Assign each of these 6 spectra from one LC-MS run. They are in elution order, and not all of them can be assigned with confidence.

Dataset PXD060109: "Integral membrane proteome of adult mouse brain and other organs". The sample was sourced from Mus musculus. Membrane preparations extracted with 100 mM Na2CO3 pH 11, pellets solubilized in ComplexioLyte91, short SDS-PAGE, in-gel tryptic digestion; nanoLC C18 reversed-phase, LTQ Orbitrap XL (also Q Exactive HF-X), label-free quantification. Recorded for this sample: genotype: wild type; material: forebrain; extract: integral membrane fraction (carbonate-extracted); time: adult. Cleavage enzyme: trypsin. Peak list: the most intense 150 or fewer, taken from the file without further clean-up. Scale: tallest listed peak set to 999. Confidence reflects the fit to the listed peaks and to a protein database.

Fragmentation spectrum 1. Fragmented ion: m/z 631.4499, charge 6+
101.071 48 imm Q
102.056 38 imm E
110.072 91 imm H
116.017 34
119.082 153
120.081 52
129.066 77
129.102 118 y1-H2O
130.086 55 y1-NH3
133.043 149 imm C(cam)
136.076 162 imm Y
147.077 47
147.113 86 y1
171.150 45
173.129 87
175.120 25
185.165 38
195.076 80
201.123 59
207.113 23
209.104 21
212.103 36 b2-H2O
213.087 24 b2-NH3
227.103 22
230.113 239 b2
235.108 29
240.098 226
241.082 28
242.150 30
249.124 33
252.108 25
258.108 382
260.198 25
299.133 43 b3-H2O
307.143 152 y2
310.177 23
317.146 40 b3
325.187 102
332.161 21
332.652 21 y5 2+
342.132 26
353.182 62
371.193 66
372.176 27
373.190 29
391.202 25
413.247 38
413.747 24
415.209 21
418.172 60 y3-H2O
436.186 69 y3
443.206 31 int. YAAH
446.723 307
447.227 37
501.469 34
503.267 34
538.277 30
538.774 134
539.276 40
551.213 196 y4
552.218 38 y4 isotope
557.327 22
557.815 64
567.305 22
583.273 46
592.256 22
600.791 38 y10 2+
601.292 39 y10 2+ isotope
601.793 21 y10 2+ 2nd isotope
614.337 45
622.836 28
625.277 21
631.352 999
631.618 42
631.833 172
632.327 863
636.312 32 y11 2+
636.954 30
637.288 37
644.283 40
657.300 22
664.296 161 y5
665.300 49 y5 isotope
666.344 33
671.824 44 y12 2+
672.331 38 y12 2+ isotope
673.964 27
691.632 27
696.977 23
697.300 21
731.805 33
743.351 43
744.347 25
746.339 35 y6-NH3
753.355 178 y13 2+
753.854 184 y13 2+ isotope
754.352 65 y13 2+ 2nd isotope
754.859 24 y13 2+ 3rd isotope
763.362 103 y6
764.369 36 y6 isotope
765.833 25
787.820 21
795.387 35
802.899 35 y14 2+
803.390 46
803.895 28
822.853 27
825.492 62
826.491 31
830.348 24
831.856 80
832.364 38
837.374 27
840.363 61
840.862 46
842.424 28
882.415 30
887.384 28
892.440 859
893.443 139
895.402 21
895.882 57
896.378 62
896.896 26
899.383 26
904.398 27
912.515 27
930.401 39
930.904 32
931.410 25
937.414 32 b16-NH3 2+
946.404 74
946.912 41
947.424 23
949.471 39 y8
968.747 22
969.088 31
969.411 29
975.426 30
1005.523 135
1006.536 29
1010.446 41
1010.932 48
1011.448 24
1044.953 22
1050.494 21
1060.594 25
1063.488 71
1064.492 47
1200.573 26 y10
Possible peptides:
1. TQSIYDDKNHRESNSN[Deamidated]QC[Carbamidomethyl]VYAAHNSVVIDEC[Carbamidomethyl]K with an M+1 precursor: 0.30
2. TQSIYDDKNHRESN[Deamidated]SNQC[Carbamidomethyl]VYAAHNSVVIDEC[Carbamidomethyl]K with an M+1 precursor: 0.25
3. TQSIYDDKN[Deamidated]HRESNSNQC[Carbamidomethyl]VYAAHNSVVIDEC[Carbamidomethyl]K with an M+1 precursor: 0.25
4. TQSIYDDKNHRESNSNQ[Deamidated]C[Carbamidomethyl]VYAAHNSVVIDEC[Carbamidomethyl]K with an M+1 precursor: 0.05
Observed mass: 3782.656 Da (M+1 peak)

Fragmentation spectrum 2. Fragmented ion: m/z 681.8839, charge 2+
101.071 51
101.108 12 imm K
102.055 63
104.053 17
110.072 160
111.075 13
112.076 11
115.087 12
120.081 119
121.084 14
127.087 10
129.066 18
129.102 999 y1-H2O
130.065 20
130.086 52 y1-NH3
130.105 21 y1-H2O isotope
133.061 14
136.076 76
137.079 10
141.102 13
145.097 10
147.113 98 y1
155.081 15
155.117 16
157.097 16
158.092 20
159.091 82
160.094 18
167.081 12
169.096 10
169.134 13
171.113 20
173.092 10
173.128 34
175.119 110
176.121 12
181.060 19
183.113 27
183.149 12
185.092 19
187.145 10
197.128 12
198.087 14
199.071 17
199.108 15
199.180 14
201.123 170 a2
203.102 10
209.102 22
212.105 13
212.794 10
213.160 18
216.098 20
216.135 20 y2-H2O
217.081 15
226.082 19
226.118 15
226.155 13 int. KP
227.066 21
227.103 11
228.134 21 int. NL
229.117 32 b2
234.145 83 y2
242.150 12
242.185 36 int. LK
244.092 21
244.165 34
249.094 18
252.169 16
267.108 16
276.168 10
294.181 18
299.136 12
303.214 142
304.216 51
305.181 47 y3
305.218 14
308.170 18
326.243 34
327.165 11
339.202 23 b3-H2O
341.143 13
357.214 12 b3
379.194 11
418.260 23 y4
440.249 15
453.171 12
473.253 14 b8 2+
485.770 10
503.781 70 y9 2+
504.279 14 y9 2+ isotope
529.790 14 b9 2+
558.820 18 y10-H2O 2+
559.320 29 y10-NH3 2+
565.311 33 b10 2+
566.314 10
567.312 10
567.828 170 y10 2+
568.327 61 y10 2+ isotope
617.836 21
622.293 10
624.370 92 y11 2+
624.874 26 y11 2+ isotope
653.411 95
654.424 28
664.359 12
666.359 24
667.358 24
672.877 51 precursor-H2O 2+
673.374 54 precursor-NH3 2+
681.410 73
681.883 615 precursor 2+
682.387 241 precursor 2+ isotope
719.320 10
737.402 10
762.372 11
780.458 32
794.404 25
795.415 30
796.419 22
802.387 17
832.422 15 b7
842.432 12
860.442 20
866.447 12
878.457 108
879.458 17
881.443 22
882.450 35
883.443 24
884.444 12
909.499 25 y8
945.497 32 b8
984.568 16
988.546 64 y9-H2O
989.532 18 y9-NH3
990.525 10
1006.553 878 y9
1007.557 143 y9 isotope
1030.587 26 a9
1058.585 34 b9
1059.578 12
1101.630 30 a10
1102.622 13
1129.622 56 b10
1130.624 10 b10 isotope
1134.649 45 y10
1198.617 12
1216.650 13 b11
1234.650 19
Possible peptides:
1. DLKPENLLLASK and a sodium ion in place of a proton (+21.982 Da), position not fixed by the fragments: 0.90
Observed mass: 1361.753 Da

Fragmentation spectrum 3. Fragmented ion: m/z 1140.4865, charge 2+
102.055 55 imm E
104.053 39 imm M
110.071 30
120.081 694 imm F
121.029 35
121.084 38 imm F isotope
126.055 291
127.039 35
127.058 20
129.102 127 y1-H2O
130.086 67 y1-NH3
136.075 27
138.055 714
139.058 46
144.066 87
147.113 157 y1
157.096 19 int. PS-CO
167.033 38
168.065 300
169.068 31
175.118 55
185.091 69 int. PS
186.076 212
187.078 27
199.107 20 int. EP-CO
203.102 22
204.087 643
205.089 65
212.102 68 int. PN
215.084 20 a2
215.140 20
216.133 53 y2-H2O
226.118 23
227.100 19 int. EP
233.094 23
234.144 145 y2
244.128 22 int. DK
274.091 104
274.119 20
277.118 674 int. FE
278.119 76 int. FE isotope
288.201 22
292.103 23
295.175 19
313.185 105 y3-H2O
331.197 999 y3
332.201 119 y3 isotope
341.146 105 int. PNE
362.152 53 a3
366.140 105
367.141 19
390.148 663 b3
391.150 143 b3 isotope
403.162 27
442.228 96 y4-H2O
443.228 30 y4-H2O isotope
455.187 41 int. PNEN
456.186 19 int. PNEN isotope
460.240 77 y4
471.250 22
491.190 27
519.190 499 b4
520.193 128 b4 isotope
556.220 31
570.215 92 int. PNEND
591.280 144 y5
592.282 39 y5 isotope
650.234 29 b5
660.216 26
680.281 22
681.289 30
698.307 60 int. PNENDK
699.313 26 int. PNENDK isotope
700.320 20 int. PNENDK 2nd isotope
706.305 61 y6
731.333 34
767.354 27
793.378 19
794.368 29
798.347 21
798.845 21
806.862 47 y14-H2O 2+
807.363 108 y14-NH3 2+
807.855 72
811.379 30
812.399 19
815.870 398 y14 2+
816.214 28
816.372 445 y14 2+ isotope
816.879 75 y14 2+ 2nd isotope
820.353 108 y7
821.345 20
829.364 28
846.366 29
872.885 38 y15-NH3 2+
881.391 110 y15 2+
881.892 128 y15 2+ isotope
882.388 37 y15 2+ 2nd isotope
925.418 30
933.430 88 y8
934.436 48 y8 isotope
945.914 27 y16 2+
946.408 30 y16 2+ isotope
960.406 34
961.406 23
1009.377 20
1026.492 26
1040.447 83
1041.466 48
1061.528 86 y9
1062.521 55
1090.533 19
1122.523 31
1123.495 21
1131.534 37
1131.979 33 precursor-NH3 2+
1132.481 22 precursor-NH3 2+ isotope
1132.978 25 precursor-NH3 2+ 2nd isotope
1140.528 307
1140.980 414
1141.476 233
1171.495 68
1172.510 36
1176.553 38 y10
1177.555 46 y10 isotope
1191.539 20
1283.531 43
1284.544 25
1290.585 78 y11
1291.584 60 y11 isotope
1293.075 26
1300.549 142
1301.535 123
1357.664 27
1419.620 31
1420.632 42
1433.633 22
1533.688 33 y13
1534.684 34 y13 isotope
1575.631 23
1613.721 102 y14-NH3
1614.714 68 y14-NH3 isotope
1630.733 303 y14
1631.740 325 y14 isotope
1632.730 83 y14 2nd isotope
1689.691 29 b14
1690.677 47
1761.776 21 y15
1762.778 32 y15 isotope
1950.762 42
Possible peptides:
1. C[Pyro-carbamidomethyl]VFEMPNENDKLNDMEPSK: 0.70
Observed mass: 2278.958 Da

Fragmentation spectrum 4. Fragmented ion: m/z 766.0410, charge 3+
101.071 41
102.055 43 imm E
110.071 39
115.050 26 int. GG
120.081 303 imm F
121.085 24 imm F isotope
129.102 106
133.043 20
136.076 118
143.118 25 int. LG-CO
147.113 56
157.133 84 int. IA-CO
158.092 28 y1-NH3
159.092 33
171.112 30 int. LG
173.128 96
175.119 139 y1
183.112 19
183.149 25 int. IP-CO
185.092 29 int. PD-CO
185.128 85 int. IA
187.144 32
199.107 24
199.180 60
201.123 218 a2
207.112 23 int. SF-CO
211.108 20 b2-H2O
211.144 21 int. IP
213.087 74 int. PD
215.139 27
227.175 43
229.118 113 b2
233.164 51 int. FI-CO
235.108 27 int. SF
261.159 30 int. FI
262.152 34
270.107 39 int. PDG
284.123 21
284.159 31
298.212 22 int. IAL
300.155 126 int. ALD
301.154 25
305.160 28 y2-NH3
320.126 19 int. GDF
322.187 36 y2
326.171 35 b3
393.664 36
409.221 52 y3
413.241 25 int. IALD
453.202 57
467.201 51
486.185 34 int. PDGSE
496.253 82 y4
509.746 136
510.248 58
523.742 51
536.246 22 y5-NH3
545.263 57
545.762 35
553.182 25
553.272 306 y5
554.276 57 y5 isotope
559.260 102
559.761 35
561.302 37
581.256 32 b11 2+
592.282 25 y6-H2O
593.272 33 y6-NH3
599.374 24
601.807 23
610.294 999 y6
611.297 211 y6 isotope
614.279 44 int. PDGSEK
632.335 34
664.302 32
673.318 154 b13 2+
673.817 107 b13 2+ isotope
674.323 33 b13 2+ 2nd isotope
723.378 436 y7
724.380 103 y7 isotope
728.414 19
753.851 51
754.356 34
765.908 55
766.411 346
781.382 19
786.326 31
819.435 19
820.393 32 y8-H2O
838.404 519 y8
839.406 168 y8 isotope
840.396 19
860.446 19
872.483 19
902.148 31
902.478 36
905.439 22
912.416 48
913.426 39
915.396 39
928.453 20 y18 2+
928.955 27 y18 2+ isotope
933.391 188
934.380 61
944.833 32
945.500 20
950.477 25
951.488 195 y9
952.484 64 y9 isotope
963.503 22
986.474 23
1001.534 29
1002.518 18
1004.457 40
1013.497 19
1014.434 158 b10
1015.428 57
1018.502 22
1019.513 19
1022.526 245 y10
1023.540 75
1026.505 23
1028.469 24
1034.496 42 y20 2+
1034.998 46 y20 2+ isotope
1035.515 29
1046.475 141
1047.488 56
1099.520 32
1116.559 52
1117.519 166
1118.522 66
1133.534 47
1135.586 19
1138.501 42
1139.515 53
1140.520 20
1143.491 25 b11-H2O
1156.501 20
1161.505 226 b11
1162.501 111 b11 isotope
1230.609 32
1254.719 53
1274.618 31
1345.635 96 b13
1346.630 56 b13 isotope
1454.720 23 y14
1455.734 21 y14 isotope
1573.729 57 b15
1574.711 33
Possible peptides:
1. [Formyl]-SIPDGSEKGDFIALDLGGSSFR: 0.60
2. S[Formyl]IPDGSEKGDFIALDLGGSSFR: 0.25
Positional isomers that this scan does not fully resolve.
Taxon: Mus musculus
Observed mass: 2295.101 Da

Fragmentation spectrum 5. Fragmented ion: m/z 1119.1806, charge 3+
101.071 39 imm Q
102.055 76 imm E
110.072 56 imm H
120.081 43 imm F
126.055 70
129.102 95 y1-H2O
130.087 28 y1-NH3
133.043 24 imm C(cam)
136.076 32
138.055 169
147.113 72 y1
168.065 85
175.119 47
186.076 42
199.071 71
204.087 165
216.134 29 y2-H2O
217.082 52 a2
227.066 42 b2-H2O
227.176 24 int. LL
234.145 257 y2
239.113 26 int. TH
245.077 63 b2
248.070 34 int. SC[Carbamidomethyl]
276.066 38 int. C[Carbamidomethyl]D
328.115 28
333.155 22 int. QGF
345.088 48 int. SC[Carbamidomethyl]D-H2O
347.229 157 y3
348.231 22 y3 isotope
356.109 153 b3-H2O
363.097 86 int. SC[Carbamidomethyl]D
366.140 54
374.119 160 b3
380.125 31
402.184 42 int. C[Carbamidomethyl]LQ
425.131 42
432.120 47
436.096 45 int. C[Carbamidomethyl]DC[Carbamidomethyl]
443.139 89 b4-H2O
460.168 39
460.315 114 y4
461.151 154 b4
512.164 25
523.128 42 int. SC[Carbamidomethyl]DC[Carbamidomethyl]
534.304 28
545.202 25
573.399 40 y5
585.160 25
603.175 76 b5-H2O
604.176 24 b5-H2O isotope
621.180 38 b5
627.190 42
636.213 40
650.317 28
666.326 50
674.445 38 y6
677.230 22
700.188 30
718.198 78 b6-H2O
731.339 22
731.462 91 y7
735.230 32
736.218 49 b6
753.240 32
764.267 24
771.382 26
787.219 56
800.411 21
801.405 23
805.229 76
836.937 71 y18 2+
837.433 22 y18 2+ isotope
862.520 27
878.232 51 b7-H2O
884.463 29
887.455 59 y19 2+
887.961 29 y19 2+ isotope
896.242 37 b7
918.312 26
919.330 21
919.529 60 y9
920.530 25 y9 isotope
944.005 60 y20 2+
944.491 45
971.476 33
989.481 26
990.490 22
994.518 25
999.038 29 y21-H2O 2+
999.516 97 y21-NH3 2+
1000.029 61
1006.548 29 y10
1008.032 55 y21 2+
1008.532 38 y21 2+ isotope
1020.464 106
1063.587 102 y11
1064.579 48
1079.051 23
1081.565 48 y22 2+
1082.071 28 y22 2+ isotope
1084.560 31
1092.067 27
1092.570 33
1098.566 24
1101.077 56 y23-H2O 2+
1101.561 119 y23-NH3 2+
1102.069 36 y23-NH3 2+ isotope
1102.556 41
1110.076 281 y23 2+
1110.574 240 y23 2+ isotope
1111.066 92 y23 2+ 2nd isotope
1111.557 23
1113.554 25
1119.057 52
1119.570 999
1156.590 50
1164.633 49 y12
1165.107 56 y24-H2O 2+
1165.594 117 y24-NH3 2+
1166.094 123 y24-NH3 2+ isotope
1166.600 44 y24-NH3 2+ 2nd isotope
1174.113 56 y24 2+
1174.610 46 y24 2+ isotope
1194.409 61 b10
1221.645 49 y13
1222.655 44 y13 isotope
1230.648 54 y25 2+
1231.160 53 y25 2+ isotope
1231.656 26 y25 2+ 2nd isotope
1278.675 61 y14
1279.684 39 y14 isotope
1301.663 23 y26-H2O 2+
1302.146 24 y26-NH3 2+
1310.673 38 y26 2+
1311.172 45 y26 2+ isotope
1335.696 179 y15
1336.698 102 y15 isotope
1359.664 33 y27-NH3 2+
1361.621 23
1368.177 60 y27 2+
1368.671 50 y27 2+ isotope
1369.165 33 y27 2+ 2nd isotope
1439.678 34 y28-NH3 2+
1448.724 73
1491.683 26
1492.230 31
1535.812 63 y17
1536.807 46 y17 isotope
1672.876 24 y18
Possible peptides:
1. [Formyl]-ESESC[Carbamidomethyl]DC[Carbamidomethyl]LQGFQLTHSLGGGTGSGMGTLLISK: 0.85
Explained intensity: 63%
Observed mass: 3354.520 Da

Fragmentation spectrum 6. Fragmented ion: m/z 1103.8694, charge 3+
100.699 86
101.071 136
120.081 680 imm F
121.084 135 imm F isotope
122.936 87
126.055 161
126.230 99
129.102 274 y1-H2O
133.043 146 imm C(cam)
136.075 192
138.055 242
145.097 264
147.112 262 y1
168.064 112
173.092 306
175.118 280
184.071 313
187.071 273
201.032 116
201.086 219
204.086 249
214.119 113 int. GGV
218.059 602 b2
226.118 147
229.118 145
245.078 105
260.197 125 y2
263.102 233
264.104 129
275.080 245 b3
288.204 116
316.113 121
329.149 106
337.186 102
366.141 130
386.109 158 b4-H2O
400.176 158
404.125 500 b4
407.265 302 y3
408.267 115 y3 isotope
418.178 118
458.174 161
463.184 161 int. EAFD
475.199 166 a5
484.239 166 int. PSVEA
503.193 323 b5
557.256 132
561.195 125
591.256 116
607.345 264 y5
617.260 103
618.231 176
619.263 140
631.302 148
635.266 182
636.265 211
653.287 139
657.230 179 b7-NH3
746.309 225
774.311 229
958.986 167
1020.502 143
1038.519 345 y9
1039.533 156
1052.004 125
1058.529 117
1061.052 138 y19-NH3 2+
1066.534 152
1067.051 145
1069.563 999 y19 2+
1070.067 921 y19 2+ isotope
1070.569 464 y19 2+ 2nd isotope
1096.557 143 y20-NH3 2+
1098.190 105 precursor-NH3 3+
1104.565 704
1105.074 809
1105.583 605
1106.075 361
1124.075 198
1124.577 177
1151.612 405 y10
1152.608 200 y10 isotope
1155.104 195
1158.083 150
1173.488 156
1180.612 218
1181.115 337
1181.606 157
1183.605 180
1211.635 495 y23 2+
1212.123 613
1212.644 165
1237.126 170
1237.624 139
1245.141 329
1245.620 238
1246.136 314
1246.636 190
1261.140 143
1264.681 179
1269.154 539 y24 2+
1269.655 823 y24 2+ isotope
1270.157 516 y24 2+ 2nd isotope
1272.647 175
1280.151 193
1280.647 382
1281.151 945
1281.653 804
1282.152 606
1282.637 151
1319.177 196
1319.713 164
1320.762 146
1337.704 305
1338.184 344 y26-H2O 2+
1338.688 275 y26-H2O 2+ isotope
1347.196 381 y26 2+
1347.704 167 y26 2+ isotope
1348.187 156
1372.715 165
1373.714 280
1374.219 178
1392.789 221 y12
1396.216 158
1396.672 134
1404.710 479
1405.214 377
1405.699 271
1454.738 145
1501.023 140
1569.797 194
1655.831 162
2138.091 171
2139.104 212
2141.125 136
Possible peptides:
1. GC[Carbamidomethyl]GEVNGVN[Deamidated]GGVAPSVEAFDKLINSMVAEFLK: 0.90
Explained intensity: 36%
Taxon: Mus musculus
Observed mass: 3308.586 Da